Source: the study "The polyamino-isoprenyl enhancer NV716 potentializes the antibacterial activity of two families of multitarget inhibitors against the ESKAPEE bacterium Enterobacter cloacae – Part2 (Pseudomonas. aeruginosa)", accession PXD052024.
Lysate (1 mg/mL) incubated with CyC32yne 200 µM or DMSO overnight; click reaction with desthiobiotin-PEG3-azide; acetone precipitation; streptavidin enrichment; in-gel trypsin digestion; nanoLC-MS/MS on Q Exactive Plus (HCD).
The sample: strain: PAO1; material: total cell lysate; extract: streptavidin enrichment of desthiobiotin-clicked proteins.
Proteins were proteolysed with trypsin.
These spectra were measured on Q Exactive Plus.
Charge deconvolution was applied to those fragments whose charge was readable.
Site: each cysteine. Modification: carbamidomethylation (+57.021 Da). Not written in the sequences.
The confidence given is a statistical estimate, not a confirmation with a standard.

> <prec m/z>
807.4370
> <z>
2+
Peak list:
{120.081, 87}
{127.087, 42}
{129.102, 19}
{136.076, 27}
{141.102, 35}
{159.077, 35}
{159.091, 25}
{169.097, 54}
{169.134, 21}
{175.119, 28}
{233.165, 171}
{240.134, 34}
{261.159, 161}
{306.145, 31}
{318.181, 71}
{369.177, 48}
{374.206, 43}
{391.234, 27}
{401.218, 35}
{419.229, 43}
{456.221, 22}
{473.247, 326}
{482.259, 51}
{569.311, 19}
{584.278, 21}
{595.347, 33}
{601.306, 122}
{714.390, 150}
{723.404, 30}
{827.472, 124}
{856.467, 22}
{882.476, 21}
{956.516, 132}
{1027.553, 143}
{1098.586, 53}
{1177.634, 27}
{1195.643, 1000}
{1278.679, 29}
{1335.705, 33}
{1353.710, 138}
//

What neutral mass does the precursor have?
Take the m/z, subtract 1.00728, multiply what remains by 2, and you get 1612.859 Da.

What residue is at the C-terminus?
R (arginine).

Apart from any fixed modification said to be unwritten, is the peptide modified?
No, nothing to report.

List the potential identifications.
LFGTPAAELLQPSNR - high

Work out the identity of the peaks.
y1 +R: 175.119
y4 +PSN: 473.247
y5 +Q: 601.306
y6 +L: 714.390
y7 +L: 827.472
y8 +E: 956.516
y9 +A: 1027.553
y10 +A: 1098.586
y11 +P: 1195.643
y13 +GT: 1353.710
b2 +LF: 261.159
b3 +G: 318.181
b4 +T: 419.229
y4-NH3: 456.221
y5-NH3: 584.278
y11-H2O: 1177.634
y12-H2O: 1278.679
y13-H2O: 1335.705
b4-H2O: 401.218
b6-H2O: 569.311
b9-H2O: 882.476
a2: 233.165
a4: 391.234
int. PA-CO: 141.102
int. GT: 159.077
int. PA: 169.097
int. PAA: 240.134
int. FGT: 306.145
int. PAAE: 369.177
int. PAAEL: 482.259
int. PAAELL: 595.347
F immonium: 120.081

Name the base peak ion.
The peak at m/z 1195.643 comes from y11, that is, the last 11 residues (PAAELLQPSNR), charge 1+.